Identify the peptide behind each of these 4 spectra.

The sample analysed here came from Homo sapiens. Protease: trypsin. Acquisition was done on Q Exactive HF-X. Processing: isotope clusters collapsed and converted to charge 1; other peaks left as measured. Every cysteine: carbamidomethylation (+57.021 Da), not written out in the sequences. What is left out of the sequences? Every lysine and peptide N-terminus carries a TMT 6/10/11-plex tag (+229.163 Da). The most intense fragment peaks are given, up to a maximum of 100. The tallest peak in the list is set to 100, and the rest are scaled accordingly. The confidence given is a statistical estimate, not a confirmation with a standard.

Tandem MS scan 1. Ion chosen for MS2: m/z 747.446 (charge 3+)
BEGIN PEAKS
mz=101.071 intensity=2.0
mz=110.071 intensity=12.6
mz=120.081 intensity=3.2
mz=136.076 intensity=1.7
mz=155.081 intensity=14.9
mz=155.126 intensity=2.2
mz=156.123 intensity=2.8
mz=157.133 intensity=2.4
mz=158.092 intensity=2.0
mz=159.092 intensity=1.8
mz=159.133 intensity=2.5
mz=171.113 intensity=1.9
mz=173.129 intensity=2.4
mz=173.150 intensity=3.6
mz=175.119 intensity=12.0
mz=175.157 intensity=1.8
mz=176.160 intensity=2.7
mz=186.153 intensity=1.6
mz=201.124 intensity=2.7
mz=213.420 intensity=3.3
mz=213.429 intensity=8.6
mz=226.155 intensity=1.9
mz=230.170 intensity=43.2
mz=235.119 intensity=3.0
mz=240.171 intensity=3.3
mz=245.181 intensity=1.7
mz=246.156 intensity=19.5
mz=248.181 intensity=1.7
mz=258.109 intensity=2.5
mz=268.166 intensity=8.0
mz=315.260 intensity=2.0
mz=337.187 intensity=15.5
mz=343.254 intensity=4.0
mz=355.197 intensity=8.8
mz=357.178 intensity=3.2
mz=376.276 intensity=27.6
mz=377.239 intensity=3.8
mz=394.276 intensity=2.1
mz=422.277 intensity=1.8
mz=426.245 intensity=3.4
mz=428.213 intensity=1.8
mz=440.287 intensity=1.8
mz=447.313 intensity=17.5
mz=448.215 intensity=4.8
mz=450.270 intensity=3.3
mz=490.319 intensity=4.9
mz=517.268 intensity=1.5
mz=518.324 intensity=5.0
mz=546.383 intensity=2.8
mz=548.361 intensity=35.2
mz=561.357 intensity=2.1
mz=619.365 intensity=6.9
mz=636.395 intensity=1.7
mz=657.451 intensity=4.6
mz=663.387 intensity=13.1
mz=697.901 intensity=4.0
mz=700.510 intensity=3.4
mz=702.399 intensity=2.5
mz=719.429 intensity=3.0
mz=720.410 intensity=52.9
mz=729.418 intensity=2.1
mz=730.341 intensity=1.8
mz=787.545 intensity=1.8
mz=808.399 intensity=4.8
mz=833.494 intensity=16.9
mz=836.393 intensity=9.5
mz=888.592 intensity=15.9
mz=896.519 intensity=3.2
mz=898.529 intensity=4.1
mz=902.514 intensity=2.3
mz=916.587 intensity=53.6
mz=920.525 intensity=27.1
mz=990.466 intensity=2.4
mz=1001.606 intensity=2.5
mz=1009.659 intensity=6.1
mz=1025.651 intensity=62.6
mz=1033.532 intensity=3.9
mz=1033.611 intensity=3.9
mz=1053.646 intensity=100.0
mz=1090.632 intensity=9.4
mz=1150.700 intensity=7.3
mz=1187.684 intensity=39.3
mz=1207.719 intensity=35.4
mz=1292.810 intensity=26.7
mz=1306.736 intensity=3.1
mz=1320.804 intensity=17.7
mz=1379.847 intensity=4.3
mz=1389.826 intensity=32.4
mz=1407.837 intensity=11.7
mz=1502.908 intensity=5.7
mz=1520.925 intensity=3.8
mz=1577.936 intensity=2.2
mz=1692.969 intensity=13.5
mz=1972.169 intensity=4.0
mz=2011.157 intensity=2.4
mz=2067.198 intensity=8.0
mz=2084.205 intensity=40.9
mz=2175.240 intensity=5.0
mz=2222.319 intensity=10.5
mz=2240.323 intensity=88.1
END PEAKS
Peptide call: IKSEHPGLSIGDTAK
Reliability: confident, 99%
Mods: only the fixed ones
Intensity explained: 76%
Backbone bonds with an ion: 14 of 14
Precursor neutral mass: 2239.316 Da
Explained peaks:
- 110.071: H immonium
- 155.081: PG internal
- 171.113: GL internal
- 173.129: LS-CO internal
- 201.124: LS internal
- 230.170: intact tag
- 235.119: HP internal
- 268.166: PGL internal
- 315.260: a1
- 343.254: b1
- 355.197: PGLS internal
- 376.276: y1
- 394.276: b3++
- 447.313: y2
- 518.324: b5-H2O++
- 548.361: y3
- 663.387: y4
- 700.510: b2
- 702.399: y5-H2O
- 720.410: y5
- 787.545: b3
- 833.494: y6
- 888.592: a4
- 902.514: y7-H2O
- 916.587: b4
- 920.525: y7
- 1025.651: a5
- 1033.611: y8
- 1053.646: b5
- 1090.632: y9
- 1150.700: b6
- 1187.684: y10
- 1207.719: b7
- 1292.810: a8
- 1306.736: y11-H2O
- 1320.804: b8
- 1379.847: a9
- 1389.826: b9-H2O
- 1407.837: b9
- 1502.908: b10-H2O
- 1520.925: b10
- 1577.936: b11
- 1692.969: b12
- 2240.323: precursor

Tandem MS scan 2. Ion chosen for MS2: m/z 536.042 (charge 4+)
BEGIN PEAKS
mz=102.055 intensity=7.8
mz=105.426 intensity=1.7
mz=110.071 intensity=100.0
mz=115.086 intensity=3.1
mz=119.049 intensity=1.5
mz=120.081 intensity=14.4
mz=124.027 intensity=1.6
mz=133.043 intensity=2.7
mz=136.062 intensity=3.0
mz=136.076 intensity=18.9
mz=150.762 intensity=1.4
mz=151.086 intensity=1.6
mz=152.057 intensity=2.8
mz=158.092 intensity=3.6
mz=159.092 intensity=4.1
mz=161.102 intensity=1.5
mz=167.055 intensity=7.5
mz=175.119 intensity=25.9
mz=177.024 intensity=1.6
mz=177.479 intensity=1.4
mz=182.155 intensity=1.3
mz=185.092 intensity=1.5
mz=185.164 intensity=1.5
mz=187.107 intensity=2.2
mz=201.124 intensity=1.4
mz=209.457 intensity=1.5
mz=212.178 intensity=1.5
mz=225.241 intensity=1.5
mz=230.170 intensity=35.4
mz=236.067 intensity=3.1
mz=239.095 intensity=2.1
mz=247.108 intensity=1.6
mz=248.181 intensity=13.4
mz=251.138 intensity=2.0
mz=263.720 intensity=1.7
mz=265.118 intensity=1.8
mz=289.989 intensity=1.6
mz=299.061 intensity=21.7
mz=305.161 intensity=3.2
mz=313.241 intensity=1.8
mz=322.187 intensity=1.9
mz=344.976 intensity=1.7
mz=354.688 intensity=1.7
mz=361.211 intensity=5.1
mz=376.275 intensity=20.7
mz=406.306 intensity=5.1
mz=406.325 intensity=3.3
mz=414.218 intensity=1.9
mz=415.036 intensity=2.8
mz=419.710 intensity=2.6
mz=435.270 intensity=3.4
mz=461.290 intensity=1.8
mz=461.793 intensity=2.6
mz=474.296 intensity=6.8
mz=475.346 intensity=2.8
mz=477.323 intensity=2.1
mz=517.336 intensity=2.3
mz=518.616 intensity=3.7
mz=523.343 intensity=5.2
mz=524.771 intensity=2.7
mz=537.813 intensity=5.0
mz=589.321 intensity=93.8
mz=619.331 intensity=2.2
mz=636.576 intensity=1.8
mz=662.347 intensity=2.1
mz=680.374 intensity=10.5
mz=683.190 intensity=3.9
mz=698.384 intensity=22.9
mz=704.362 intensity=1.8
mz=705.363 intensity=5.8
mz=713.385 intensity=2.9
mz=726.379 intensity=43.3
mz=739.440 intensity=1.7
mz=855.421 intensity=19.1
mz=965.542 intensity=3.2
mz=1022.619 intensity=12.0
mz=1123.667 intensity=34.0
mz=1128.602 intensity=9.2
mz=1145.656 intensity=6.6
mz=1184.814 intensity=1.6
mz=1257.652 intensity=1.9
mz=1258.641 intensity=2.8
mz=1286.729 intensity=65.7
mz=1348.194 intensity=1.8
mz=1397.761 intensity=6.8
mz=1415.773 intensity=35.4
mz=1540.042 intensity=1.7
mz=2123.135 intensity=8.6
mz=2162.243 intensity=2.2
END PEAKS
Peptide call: MLDHEYTTKEIFR
Reliability: confident, 99%
Mods: only the fixed ones
Intensity explained: 71%
Backbone bonds with an ion: 11 of 12
Precursor neutral mass: 2140.139 Da
Explained peaks:
- 102.055: E immonium
- 110.071: H immonium
- 120.081: F immonium
- 136.076: Y immonium
- 158.092: y1-NH3
- 175.119: y1
- 230.170: intact tag
- 247.108: YT-H2O internal
- 265.118: YT internal
- 305.161: y2-NH3
- 322.187: y2
- 354.688: b4-H2O++
- 361.211: b1
- 435.270: y3
- 461.290: y5++
- 474.296: b2
- 589.321: b3
- 698.384: a4
- 726.379: b4
- 855.421: b5
- 1022.619: y6
- 1123.667: y7
- 1286.729: y8
- 1397.761: y9-H2O
- 1415.773: y9

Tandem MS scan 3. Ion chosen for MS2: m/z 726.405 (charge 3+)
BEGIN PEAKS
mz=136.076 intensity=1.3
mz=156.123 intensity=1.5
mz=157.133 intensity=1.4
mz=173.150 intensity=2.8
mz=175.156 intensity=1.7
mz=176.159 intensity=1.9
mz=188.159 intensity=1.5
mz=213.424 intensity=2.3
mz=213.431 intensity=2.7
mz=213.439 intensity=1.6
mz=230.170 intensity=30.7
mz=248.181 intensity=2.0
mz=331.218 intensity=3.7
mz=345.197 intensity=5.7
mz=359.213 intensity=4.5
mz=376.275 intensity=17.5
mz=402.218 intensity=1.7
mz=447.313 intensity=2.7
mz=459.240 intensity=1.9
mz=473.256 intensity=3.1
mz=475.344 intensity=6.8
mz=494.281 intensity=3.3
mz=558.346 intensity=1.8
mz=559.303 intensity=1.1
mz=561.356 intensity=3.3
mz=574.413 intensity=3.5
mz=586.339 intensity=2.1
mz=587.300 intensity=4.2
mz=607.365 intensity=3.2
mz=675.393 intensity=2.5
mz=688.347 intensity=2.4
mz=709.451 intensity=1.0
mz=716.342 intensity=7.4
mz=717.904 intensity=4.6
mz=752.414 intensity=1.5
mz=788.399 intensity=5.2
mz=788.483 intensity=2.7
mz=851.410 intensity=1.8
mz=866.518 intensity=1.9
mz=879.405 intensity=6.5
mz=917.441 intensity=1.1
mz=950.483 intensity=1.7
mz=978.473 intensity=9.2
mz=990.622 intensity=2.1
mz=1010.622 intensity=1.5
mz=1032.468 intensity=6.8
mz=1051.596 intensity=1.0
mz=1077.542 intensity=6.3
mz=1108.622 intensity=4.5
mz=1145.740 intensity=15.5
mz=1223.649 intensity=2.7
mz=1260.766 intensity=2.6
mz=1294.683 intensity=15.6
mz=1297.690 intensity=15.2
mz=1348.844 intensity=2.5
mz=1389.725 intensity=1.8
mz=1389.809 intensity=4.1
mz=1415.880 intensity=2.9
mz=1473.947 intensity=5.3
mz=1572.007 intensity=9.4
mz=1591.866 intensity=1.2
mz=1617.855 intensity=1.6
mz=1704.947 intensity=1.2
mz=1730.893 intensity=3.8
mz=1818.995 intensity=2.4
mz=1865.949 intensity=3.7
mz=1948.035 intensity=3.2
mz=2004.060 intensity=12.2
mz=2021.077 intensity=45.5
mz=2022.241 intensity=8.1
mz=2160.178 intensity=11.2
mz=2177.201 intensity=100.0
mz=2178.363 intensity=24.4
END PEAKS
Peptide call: ENLSDEDKLNNAK
Reliability: confident, 99%
Mods: only the fixed ones
Intensity explained: 45%
Backbone bonds with an ion: 11 of 12
Precursor neutral mass: 2176.193 Da
Explained peaks:
- 230.170: intact tag
- 331.218: a1
- 359.213: b1
- 376.275: y1
- 447.313: y2
- 473.256: b2
- 558.346: a3
- 561.356: y3
- 586.339: b3
- 675.393: y4
- 788.399: b5
- 788.483: y5
- 917.441: b6
- 1032.468: b7
- 1145.740: y6
- 1260.766: y7
- 1389.725: b8
- 1389.809: y8
- 1591.866: y10
- 1704.947: y11
- 1730.893: b11
- 1818.995: y12
- 2177.201: precursor

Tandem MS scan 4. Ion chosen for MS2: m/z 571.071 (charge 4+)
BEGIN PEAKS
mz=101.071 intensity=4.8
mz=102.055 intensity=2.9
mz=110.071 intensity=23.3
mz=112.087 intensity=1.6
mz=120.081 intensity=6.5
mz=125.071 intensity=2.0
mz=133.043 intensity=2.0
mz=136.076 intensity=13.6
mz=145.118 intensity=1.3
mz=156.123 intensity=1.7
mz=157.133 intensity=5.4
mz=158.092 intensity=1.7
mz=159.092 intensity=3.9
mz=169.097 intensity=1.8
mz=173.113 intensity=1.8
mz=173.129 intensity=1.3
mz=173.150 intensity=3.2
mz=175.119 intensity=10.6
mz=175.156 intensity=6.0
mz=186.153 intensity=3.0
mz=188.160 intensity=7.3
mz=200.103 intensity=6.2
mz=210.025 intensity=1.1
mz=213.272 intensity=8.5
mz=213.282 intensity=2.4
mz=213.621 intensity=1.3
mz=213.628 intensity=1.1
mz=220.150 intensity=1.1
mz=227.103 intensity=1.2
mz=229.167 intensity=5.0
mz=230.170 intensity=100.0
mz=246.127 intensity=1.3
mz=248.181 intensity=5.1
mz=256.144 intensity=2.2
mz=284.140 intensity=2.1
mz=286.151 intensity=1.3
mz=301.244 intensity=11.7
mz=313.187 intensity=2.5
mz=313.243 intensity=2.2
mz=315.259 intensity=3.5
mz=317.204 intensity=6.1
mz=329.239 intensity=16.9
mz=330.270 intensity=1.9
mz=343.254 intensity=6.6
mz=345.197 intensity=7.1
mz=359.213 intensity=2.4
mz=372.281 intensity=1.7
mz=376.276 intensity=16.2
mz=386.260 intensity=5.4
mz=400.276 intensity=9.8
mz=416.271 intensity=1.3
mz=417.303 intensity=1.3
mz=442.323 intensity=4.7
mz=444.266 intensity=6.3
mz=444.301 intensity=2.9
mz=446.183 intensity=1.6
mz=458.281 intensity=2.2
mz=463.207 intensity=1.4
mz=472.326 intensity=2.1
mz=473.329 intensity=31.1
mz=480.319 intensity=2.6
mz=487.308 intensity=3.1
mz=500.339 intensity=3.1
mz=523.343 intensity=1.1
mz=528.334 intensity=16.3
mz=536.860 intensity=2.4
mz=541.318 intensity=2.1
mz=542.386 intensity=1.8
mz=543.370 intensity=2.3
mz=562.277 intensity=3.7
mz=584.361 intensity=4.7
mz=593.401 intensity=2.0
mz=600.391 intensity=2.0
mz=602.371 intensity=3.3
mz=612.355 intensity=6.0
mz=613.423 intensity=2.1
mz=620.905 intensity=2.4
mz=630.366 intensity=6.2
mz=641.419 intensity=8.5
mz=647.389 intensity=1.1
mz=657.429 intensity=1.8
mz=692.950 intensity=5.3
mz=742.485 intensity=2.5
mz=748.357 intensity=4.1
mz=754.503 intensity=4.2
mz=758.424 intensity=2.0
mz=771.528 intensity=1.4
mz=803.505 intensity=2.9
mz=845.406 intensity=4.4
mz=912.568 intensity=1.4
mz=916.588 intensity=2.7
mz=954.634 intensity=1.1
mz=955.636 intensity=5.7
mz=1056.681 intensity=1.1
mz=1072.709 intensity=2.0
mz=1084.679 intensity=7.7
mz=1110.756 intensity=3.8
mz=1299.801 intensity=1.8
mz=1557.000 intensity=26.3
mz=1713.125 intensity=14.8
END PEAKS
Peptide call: ITADQALKHPWVCQR
Reliability: fairly confident, 90%
Mods: only the fixed ones
Intensity explained: 35%
Backbone bonds with an ion: 10 of 14
Precursor neutral mass: 2280.255 Da
Explained peaks:
- 101.071: Q immonium
- 110.071: H immonium
- 112.087: R-NH3 immonium
- 133.043: C(cam) immonium
- 158.092: y1-NH3
- 159.092: W immonium
- 175.119: y1
- 230.170: intact tag
- 286.151: y2-NH3
- 315.259: a1
- 343.254: b1
- 444.301: b2
- 446.183: y3-NH3
- 463.207: y3
- 562.277: y4
- 602.371: a4
- 612.355: b4-H2O
- 630.366: b4
- 748.357: y5
- 758.424: b5
- 845.406: y6
- 1299.801: b8